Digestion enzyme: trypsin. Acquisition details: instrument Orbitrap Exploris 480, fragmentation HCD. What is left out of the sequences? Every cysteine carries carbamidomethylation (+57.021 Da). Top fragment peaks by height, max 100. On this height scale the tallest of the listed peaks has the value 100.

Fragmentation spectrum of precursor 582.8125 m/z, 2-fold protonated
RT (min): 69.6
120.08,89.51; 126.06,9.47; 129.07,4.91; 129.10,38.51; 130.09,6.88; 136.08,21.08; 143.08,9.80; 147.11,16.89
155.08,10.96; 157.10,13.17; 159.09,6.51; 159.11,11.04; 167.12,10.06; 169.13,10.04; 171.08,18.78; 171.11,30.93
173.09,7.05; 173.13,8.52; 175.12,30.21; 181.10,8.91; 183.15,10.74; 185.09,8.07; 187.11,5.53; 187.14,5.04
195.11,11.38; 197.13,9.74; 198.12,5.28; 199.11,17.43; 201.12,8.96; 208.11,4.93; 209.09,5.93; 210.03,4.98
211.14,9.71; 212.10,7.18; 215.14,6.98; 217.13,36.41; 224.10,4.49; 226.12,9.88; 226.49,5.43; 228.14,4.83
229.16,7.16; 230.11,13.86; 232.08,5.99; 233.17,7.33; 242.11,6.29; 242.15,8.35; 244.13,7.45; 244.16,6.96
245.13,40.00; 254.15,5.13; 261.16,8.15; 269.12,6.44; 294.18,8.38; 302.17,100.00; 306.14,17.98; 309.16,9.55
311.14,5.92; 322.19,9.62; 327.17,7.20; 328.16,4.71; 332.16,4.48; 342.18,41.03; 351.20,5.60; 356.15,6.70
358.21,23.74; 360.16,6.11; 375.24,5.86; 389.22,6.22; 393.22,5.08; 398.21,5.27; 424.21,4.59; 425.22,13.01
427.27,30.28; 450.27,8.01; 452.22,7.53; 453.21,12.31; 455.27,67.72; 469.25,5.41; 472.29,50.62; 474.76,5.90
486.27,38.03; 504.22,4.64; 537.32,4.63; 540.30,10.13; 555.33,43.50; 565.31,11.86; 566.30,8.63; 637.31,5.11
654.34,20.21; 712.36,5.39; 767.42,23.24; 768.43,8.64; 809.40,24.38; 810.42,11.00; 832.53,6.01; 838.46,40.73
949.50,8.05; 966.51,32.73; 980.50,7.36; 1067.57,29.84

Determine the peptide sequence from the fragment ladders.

The precursor has m/z 582.8125 and charge 2+, which gives a neutral mass of 1163.610 Da.

Stepping through the y ions from the C-terminus, beginning from water plus a proton (19.018):
y1 175.12: +156.10 = R
y2 322.19: +147.07 = F
y3 393.22: +71.03 = A
y5 654.34: +261.12 = a gap consistent with F + N
y6 767.42: +113.08 = L/I
y7 838.46: +71.04 = A
y8 966.51: +128.05 = Q
y9 1067.57: +101.06 = T
Beyond the last y ion, up to the whole peptide (MH+): 97.05 = P

From the N-terminus, the b series, with one proton (1.007) as its origin:
b2 199.11: +198.10 = a gap consistent with P + T
b3 327.17: +128.06 = Q
b4 398.21: +71.04 = A

What the steps support is PTQAL{261.12}AFR; they leave the rest open. Read L as L or I.

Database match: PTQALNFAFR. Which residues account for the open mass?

261.12: NF, 261.111 by calculation
Its calculated mass is 1163.609 Da, and the precursor gives 1163.610.

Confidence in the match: confident
Annotation: 120.08 (imm F); 171.11 (a(2)+); 175.12 (y(1)+); 181.10 (b(2)-H2O+); 199.11 (b(2)+); 309.16 (b(3)-H2O+); 322.19 (y(2)+); 327.17 (b(3)+); 393.22 (y(3)+); 398.21 (b(4)+); 637.31 (y(5)-NH3+); 654.34 (y(5)+); 767.42 (y(6)+); 838.46 (y(7)+); 949.50 (y(8)-NH3+); 966.51 (y(8)+); 1067.57 (y(9)+)